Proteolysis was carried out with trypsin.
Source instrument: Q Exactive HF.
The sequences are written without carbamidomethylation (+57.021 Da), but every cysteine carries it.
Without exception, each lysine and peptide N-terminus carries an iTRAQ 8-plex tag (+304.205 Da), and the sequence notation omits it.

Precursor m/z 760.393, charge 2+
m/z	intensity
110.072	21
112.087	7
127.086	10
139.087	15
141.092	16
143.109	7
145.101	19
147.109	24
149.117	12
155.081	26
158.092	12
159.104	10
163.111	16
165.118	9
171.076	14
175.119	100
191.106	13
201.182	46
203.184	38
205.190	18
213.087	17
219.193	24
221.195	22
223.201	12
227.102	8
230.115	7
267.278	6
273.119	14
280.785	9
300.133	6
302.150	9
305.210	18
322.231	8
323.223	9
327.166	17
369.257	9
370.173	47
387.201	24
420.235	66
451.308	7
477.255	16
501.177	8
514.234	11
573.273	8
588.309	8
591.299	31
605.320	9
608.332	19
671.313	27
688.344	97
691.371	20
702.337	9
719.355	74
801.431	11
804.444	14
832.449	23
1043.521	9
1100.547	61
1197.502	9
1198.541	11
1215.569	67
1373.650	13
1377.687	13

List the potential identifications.
DGNQIPGFPDR (confidence 99%)

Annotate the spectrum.
175.12 -> y_1 | 688.34 -> y_6 | 719.36 -> b_4 | 420.24 -> b_1 | 1100.55 -> y_10 | 370.17 -> y_3-NH3 | 591.30 -> b_3 | 671.31 -> y_6-NH3 | 155.08 -> int PG | 387.20 -> y_3 | 832.45 -> b_5 | 691.37 -> a_4 | 305.21 -> intact tag | 213.09 -> int PD | 477.26 -> b_2 | 273.12 -> y_2-NH3 | 158.09 -> y_1-NH3 | 801.43 -> y_7 | 127.09 -> int PG-CO | 1043.52 -> y_9 | 702.34 -> b_4-NH3 | 302.15 -> int PGF | 573.27 -> y_5-H2O | 112.09 -> R-NH3 immonium

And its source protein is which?
Rab-like protein 3 (RABL3, A0A8C2NIN1), residues 212 to 222.

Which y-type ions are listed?
y1, y3, y6, y7, y9 and y10.

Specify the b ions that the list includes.
b1, b2, b3, b4 and b5.